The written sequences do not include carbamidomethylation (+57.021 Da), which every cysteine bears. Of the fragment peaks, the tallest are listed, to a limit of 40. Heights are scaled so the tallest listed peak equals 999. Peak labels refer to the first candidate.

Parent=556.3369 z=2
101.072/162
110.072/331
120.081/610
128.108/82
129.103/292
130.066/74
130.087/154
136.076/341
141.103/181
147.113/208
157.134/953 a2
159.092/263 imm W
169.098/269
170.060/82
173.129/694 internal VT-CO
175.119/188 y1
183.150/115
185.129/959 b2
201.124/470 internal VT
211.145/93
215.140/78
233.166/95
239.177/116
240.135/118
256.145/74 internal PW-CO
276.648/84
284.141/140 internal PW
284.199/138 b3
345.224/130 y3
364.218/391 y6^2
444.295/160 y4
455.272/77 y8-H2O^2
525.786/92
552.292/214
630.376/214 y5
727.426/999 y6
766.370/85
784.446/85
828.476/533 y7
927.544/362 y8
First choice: ALVTPWVGLR (high)
PTMs: none | Precursor error: +3.8 ppm | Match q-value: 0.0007 | Species: Salmo salar | Stretches of unproven order: A1-L2, G8-L9

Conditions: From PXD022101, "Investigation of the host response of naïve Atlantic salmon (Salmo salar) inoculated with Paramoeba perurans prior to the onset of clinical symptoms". Species sampled: Salmo salar. The sample: material: blood serum. Protease for the digest: trypsin. MS instrument: Q Exactive | fragmentation: HCD.